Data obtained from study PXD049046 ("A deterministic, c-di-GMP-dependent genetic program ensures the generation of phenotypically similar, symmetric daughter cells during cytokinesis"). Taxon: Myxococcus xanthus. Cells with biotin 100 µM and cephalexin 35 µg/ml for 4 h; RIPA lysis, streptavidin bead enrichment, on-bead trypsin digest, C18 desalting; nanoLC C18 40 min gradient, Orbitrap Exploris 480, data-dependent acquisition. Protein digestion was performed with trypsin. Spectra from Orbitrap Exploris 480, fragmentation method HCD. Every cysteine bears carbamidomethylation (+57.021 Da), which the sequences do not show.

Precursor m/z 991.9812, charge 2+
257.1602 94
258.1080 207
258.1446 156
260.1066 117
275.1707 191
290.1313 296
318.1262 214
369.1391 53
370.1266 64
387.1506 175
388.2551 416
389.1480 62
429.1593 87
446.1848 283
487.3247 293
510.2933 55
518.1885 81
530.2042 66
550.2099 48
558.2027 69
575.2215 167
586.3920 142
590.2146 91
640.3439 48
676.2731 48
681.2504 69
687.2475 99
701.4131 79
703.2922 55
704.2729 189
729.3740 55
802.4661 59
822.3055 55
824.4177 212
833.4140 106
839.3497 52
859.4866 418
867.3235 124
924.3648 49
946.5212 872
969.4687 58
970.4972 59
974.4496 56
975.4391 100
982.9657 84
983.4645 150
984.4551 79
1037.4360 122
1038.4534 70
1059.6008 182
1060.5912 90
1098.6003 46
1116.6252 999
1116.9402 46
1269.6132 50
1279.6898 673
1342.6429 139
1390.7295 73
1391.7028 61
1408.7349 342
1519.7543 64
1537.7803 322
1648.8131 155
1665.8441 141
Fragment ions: 275.17 [y2], 388.26 [y3], 487.32 [y4], 586.39 [y5], 701.41 [y6], 802.47 [y7], 859.49 [y8], 946.52 [y9], 1059.60 [y10], 1116.63 [y11], 1279.69 [y12], 640.34 [y12++], 1408.73 [y13], 1537.78 [y14], 1665.84 [y15], 833.41 [y15++], 318.13 [b2], 446.18 [b3], 575.22 [b4], 704.27 [b5], 867.32 [b6], 924.36 [b7], 1037.44 [b8], 257.16 [y2-H2O], 258.14 [y2-NH3], 1098.60 [y11-H2O], 1390.73 [y13-H2O], 1391.70 [y13-NH3], 1519.75 [y14-H2O], 1648.81 [y15-NH3], 824.42 [y15-H2O++], 429.16 [b3-NH3], 558.20 [b4-NH3], 687.25 [b5-NH3], 290.13 [a2], 676.27 [a5], 982.97 [parent-H2O++], 983.46 [parent-NH3++], 258.11 [internal QE], 260.11 [internal MQ], 369.14 [internal QEE-H2O], 387.15 [internal QEE], 389.15 [internal MQE], 518.19 [internal MQEE], 550.21 [internal QEEY]
Proposed sequence: WMQEEYGLSGTDVVLQK
Estimated confidence: 99%
Calculated mass: 1981.9455 Da; Precursor mass error: +1.2 ppm; Intensity explained: 87%; Protein: Non-ribosomal peptide synthetase/polyketide synthase (MXAN_3779, Q1D5W2); Taxon: Myxococcus xanthus; Order not shown by the fragments: W1-M2, Q16-K17